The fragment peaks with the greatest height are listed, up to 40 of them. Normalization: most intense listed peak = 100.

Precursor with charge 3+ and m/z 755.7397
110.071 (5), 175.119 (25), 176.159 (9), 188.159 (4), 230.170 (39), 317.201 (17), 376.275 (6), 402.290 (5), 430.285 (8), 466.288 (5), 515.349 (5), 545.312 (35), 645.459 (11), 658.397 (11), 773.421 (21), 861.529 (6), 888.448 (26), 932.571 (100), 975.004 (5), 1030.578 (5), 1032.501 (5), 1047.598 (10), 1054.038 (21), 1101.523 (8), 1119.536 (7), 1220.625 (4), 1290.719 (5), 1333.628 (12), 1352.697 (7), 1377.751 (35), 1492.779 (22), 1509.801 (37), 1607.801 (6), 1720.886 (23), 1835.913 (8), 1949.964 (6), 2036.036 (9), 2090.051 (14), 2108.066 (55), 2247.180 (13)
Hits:
1. [TMT6plex]-SIDLDDSGSVDASEIK[TMT6plex]R, 99%
Calculated mass: 2264.1902 Da
Explained intensity: 70%
Backbone bonds with an ion: 14 of 16
From protein: EF-hand domain-containing protein (NEMVEDRAFT_v1g174876, A7SVT7)
Position in protein: 91-107
Measured neutral mass: 2264.197 Da
Order not shown by the fragments: S13-E14, I15-K16
Annotated peaks:
* 175.12 = y1
* 230.17 = cleaved tag
* 317.20 = b1
* 402.29 = a2
* 430.29 = b2
* 515.35 = y2-17
* 545.31 = b3
* 645.46 = y3
* 658.40 = b4
* 773.42 = b5
* 861.53 = y5
* 888.45 = b6
* 932.57 = y6
* 975.00 = y16(2+)
* 1030.58 = y7-17
* 1032.50 = b8
* 1047.60 = y7
* 1101.52 = b9-18
* 1119.54 = b9
* 1290.72 = y10
* 1333.63 = b11
* 1377.75 = y11
* 1492.78 = y12
* 1607.80 = y13
* 1720.89 = y14
* 1835.91 = y15

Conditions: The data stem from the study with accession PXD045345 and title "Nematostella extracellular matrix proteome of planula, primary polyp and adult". Species: Nematostella vectensis. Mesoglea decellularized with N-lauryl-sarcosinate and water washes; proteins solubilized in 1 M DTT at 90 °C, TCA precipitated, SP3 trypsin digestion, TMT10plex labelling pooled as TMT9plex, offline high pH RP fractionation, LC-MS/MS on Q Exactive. Sample details: material: decellularized mesoglea (extracellular matrix). Enzyme: trypsin. MS instrument: Q Exactive.